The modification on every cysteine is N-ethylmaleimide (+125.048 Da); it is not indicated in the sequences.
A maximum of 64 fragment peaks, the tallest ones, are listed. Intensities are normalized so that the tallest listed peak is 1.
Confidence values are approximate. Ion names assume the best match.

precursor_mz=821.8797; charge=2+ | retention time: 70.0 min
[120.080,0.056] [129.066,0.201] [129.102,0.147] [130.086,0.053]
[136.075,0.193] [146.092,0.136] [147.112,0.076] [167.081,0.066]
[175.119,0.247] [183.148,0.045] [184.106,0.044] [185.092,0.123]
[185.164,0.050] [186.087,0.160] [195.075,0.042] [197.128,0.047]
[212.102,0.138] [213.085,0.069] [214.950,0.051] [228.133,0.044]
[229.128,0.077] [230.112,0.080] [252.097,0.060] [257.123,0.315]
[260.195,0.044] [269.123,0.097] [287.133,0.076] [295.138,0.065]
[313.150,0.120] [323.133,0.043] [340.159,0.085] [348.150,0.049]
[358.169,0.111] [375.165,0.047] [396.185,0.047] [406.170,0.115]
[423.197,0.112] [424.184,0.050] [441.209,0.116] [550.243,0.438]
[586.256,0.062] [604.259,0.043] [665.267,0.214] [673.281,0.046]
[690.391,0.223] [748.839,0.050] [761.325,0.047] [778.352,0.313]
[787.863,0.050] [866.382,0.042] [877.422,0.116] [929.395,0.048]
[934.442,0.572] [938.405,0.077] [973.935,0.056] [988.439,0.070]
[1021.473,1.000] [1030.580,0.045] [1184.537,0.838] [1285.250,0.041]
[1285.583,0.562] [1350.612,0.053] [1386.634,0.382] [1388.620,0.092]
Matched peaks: 175.119 [y1 +R], 550.243 [y3 +CF], 665.267 [y4 +D], 778.352 [y5 +I], 877.422 [y6 +V], 934.442 [y7 +G], 1021.473 [y8 +S], 1184.537 [y9 +Y], 1285.583 [y10 +T], 1386.634 [y11 +T], 129.066 [b2 +AG], 257.123 [b3 +Q], 358.169 [b4 +T], 761.325 [y5-NH3], 748.839 [y12-H2O^2], 340.159 [b4-H2O], 441.209 [b5-H2O], 229.128 [a3], 186.087 [GQ internal], 212.102 [QT-H2O internal], 230.112 [QT internal], 269.123 [GQT-H2O internal], 287.133 [GQT internal], 120.080 [F immonium], 136.075 [Y immonium]
Sequence: AGQTTYSGVIDCFR 0.99
Modified residues: only the fixed ones
Calculated mass: 1641.7457 Da
Explained intensity: 71%
Backbone bonds with an ion: 11 of 13
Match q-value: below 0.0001
From protein: Electrogenic aspartate/glutamate antiporter SLC25A12, mitochondrial (Slc25a12, F1LX07)
Taxon: Rattus norvegicus
Residues the ladder does not order: A1-G2, C12-F13

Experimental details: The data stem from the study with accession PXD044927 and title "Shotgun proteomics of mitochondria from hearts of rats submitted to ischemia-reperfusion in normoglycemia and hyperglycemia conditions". This one is from Rattus norvegicus. Recorded for this sample: material: cardiac mitochondria; treatment: ex vivo ischemia-reperfusion; medium: hyperglycemic Krebs-Henseleit buffer. Proteolysis was carried out with trypsin. The mass spectrometer used for acquisition was Q Exactive HF.